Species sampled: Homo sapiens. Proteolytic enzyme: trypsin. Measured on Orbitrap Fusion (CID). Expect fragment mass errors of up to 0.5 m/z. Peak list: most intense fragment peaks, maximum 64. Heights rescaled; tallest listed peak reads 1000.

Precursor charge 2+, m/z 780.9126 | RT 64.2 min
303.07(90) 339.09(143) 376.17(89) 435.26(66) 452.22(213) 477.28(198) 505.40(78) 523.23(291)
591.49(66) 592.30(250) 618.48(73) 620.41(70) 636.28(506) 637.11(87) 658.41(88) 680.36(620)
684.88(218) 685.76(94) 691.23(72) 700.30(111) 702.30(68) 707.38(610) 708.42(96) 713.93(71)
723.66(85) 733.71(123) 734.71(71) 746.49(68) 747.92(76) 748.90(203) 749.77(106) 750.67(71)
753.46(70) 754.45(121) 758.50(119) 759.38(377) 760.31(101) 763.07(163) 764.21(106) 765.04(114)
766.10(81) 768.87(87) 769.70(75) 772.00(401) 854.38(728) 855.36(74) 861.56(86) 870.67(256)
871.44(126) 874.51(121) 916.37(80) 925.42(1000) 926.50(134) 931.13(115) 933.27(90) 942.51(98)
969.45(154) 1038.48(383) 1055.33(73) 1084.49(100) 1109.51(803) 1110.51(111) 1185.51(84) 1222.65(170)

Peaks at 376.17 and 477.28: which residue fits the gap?
The match is threonine (T): gap 101.11, residue mass 101.05.

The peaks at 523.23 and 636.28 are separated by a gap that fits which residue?
That is a gap of 113.05, so it matches leucine or isoleucine (L/I) (residue mass 113.08).

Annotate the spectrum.
339.09 (b3), 376.17 (y1), 435.26 (b4-17), 452.22 (b4), 477.28 (y2), 505.40 (b5-18), 523.23 (b5), 592.30 (y3), 636.28 (b6), 637.11 (b6 13C), 680.36 (y10^2+), 707.38 (b7 or y4), 772.00 (precursor-18^2+), 854.38 (y5 or b8), 925.42 (y6), 926.50 (y6 13C), 969.45 (b9), 1038.48 (y7), 1084.49 (b10), 1109.51 (y8), 1110.51 (y8 13C), 1185.51 (b11), 1222.65 (y9)

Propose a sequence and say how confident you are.
NSHIAIAFDDTK[+229.1629]
Est. probability: 0.99

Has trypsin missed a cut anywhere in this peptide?
None present.

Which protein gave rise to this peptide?
Laminin subunit alpha-2 (LAMA2, P24043), residues 2771 to 2782.

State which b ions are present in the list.
b3, b4, b5, b6, b9, b10 and b11.